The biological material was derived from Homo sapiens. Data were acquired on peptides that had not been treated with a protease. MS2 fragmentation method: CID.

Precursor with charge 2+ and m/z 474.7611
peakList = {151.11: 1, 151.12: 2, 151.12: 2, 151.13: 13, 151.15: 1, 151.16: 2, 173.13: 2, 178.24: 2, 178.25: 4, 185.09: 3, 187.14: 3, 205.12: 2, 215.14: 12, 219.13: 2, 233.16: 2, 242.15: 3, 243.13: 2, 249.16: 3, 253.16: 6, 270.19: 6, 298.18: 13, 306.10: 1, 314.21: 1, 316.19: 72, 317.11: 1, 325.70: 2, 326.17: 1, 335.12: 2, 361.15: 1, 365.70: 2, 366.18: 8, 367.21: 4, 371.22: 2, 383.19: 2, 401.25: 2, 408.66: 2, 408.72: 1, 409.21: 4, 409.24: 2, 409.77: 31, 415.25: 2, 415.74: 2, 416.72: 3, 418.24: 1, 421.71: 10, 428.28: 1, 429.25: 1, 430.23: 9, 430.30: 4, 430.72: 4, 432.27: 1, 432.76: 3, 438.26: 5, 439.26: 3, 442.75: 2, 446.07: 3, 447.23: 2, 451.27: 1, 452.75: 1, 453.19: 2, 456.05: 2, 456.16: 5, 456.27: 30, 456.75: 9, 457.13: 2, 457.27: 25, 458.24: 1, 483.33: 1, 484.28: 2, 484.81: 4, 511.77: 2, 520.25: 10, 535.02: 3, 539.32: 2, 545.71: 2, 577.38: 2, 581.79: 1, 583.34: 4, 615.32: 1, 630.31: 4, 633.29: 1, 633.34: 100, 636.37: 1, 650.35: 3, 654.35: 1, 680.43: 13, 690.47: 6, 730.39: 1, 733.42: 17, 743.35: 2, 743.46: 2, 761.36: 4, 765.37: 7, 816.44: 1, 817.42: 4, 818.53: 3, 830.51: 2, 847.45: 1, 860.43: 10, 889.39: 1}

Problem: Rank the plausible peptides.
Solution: {"DHIPGIPSL": "99%"}

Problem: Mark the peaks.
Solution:
219.13: y2
298.18: y3-H2O
316.19: y3
365.70: b7++
366.18: b3
409.21: b8++
520.25: b5
583.34: y6
615.32: b6-H2O
633.34: b6
730.39: b7
817.42: b8
Probably mixed in: LRPPLLQL [z=2] - b2 270.19, b5 577.38, y6 680.43, b6 690.47, b7 818.53